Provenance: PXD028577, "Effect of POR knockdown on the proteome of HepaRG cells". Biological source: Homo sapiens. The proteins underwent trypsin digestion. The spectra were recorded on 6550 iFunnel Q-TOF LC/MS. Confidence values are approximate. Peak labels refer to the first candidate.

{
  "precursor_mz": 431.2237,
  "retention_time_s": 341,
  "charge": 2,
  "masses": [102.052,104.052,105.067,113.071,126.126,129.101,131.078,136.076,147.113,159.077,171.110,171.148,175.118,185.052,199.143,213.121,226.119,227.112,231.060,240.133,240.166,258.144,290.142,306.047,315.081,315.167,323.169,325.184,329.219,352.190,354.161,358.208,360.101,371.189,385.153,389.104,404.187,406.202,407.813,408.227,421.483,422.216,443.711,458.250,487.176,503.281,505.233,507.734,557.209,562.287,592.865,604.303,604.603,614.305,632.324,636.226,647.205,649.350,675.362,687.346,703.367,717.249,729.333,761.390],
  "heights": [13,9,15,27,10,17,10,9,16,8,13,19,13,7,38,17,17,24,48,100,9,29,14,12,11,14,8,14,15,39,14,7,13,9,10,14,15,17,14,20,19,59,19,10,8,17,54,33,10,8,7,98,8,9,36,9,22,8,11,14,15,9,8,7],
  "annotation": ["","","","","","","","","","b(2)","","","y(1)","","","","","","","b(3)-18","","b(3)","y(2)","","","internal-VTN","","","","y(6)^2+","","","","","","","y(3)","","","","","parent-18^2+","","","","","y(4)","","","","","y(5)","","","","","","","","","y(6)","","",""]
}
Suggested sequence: GTVVTNDR [99%]
Modifications: none; Molecular formula: C34H60N12O14; Calculated monoisotopic mass: 860.4352 Da; Explained intensity: 38%; Cleavages seen: 6 of 7; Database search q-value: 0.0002; Protein's organism: Homo sapiens; Measured neutral mass: 860.433 Da